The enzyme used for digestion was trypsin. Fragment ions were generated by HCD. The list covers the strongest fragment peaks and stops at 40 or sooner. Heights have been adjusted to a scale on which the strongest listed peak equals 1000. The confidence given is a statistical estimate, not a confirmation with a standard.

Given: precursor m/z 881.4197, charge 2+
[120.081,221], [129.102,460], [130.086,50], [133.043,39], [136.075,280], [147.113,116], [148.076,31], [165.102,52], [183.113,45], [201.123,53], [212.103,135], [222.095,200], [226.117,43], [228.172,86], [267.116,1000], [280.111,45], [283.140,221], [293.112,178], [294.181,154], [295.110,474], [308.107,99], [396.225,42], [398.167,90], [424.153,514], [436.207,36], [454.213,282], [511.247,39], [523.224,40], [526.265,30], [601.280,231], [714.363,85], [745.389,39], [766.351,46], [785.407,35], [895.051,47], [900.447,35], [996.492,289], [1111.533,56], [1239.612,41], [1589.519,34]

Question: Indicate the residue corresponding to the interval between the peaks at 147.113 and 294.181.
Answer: The spacing comes out at 147.068. That corresponds to phenylalanine (F), residue mass 147.068.

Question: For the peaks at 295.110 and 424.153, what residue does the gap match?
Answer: The interval measures 129.043 and matches glutamate (E), residue mass 129.043.

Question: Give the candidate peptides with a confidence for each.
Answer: MYEVKDPNAIFC[Carbamidomethyl]FK - 0.99

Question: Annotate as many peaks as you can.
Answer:
267.116 a2
424.153 b3
295.110 b2
129.102 y1-H2O
996.492 y8
454.213 y3
136.075 immonium Y
601.280 y4
120.081 immonium F
283.140 internal PNA
293.112 internal YE
294.181 y2
212.103 internal PN
147.113 y1
308.107 internal FC[Carbamidomethyl]
398.167 internal DPNA
228.172 internal VK
714.363 y5
1111.533 y9
130.086 y1-NH3
766.351 b6
280.111 internal FC[Carbamidomethyl]-CO
396.225 internal PNAI
1239.612 y10
523.224 b4
133.043 immonium C(cam)
785.407 y6

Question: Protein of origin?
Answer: Small ribosomal subunit protein eS24y (RPS24B, Q8LC83), residues 48 to 61 (shared; other genes: 1).

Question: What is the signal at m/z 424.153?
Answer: Ion b3 is the peak at m/z 424.153: the first 3 residues (MYE), charge 1+.